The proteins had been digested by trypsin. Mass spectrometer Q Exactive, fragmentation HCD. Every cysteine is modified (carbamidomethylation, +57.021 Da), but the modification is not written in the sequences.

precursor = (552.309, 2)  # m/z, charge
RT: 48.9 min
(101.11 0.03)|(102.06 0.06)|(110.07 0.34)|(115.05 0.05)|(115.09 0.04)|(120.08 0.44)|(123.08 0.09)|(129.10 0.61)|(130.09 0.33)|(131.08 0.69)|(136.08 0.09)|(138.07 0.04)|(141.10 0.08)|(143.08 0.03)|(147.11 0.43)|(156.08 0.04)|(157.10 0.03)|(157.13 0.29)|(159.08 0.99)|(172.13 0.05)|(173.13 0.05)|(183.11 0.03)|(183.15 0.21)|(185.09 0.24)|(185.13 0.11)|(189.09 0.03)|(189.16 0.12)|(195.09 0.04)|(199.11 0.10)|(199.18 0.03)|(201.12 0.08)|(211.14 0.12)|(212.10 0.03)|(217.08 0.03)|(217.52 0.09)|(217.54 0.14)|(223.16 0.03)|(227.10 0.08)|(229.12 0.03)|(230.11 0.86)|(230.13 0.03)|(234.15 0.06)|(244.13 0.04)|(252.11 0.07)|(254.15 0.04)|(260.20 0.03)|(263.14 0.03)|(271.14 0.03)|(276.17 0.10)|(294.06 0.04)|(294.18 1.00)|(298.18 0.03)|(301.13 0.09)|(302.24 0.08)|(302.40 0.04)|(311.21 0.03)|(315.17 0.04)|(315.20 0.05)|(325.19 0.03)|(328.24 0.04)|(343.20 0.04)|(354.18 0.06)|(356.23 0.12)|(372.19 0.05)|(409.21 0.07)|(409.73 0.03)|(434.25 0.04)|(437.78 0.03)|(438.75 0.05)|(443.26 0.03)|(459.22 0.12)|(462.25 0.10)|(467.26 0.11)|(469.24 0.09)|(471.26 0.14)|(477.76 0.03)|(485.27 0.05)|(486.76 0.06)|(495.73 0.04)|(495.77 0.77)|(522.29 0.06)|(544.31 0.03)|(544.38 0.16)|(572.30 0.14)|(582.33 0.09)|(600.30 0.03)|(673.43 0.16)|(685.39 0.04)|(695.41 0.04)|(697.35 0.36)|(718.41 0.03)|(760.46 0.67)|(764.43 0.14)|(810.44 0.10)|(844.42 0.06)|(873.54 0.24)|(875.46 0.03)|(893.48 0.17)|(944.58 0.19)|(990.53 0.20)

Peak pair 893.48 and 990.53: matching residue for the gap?
The separation is 97.05, consistent with proline (P) at residue mass 97.05.

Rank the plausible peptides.
1. LPEK(gg)LDFK: 99%

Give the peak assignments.
101.11 Imm-K, 102.06 Imm-E, 120.08 Imm-F, 129.10 y(1)-18, 130.09 y(1)-17, 147.11 y(1), 183.15 a(2), 211.14 b(2), 276.17 y(2)-18, 294.18 y(2), 409.21 y(3), 467.26 internal-EK(gg)L-18, 469.24 internal-PEK(gg), 471.26 internal-K(gg)LD, 485.27 internal-EK(gg)L, 486.76 y(7)-18^2, 495.77 y(7)^2, 522.29 y(4), 582.33 b(4), 600.30 internal-EK(gg)LD, 695.41 b(5), 697.35 internal-PEK(gg)LD, 764.43 y(5), 810.44 b(6), 844.42 internal-PEK(gg)LDF, 875.46 y(6)-18, 893.48 y(6), 990.53 y(7)